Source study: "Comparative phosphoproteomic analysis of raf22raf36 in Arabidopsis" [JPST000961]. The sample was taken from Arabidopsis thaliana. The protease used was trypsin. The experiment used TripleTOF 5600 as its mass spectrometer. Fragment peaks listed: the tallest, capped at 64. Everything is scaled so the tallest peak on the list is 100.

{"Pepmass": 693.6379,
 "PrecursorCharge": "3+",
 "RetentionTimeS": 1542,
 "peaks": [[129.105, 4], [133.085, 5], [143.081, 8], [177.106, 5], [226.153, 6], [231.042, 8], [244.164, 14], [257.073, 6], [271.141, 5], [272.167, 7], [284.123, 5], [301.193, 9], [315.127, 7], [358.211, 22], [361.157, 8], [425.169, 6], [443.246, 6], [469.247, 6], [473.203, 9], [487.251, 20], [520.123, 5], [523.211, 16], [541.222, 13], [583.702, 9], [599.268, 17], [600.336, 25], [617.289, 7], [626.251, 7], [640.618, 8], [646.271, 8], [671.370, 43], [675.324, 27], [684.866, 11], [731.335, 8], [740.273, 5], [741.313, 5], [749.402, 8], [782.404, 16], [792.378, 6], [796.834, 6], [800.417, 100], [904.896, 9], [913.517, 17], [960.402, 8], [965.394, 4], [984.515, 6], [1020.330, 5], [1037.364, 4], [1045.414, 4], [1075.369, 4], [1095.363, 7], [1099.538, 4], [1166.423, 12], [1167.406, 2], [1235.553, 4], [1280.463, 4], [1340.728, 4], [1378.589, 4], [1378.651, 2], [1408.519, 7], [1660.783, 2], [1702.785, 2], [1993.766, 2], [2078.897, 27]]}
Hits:
* AAQDSVC(+305.07)DAIEAIEGGPK	85%
Modifications: glutathionylation on C7
Elemental formula: C83H135N23O35S2
Calculated monoisotopic mass: 2077.8932 Da
Cleavages seen: 12 of 17
Assignments: 143.081 = b(2), 244.164 = y(2), 271.141 = b(3), 301.193 = y(3), 358.211 = y(4), 469.247 = y(5)-H2O, 473.203 = b(5), 487.251 = y(5), 600.336 = y(6), 671.370 = y(7), 782.404 = y(8)-H2O, 800.417 = y(8), 904.896 = y(15)²⁺, 960.402 = y(16)-NH3²⁺, 1095.363 = b(8), 1166.423 = b(9), 1408.519 = b(11), 2078.897 = prec